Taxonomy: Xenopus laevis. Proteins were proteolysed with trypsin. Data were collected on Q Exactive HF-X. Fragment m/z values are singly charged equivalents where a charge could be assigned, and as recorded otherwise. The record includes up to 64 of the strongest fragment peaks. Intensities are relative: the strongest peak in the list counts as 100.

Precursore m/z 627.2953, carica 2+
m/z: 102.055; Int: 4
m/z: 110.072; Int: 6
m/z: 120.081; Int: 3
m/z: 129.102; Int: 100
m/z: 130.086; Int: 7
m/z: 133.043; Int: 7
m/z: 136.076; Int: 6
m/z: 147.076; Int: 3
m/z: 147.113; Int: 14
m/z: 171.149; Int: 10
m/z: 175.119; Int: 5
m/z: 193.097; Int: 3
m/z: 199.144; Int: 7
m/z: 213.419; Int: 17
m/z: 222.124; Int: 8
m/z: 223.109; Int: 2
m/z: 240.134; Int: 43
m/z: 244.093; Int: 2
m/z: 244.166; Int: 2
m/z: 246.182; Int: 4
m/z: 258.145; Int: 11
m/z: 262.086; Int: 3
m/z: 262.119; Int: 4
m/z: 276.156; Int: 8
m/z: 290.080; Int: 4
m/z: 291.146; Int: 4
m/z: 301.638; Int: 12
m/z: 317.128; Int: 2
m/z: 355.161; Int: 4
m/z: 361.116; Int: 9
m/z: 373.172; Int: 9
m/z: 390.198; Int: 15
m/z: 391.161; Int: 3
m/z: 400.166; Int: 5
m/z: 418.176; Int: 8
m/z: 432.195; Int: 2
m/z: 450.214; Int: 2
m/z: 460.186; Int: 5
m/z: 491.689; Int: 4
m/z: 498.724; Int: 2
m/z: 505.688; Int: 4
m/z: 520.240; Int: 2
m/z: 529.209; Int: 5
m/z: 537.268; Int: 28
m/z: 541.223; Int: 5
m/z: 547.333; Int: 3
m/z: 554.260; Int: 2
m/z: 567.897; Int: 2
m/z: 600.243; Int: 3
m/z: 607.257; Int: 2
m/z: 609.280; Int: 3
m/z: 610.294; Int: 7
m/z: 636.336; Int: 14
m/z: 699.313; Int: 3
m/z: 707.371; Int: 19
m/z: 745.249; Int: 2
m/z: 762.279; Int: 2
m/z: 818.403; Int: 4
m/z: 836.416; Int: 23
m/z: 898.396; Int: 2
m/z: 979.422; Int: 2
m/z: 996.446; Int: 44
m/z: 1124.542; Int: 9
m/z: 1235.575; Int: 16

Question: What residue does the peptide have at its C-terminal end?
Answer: K, lysine.

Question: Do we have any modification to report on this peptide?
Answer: Yes; carbamidomethylation on C3.

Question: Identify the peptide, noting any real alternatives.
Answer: EKC[+57.0215]EAVFNEK (confident)

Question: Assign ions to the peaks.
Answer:
y(1) +K	147.11
y(2) +E	276.16
y(3) +N	390.20
y(4) +F	537.27
y(5) +V	636.34
y(6) +A	707.37
y(7) +E	836.42
y(8) +C[+57.0215]	996.45
y(8)(2+)	498.72
y(9) +K	1124.54
b(2) +EK	258.15
b(3) +C[+57.0215]	418.18
y(1)-18	129.10
y(1)-17	130.09
y(3)-17	373.17
y(4)-17	520.24
y(7)-18	818.40
y(8)-17	979.42
y(9)-17(2+)	554.26
b(2)-18	240.13
b(3)-18	400.17
b(4)-18	529.21
b(5)-18	600.24
b(6)-18	699.31
a(1)	102.06
int NE	244.09
int C[+57.0215]E-28	262.09
int FN	262.12
int C[+57.0215]E	290.08
int C[+57.0215]EA	361.12
int FNE	391.16
int C[+57.0215]EAV	460.19
imm F	120.08
imm C(cam)	133.04

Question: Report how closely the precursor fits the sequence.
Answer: The theoretical m/z is 627.2952, which gives an error of +0.2 ppm.

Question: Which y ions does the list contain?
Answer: y1, y2, y3, y4, y5, y6, y7, y8 and y9.